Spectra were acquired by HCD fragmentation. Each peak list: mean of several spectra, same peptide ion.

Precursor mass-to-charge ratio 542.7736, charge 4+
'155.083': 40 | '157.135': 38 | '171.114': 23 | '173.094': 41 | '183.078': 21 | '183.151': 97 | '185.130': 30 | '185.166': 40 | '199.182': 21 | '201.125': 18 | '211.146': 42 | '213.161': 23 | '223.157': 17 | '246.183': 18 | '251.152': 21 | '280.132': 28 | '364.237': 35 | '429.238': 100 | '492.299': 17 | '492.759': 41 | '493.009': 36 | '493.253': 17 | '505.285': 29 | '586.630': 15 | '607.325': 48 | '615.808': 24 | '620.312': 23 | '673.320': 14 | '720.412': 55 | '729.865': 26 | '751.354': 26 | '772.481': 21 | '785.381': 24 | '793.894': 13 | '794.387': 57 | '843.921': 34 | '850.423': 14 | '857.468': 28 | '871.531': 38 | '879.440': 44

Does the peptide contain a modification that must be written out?
Modified: yes (deamidation on N15).

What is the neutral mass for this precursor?
M = (m/z − 1.00728) × 4 = 2167.065 Da.

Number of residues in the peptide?
Residue count: 19.

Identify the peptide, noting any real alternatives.
EAPLAVELDHDKVMN[Deamidated]MQVK (confident, 99%)

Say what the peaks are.
246.183 = y2, 505.285 = y4, 620.312 = y5, 751.354 = y6, 850.423 = y7, 615.808 = y10 2+, 673.320 = y11 2+, 729.865 = y12 2+, 794.387 = y13 2+, 843.921 = y14 2+, 879.440 = y15 2+, 586.630 = y15 3+, 492.759 = y17 4+, 785.381 = y13-H2O 2+, 183.078 = b2-H2O, 280.132 = b3-H2O, 173.094 = a2, 493.009 = y17 4+ isotope, 493.253 = y17 4+ 2nd isotope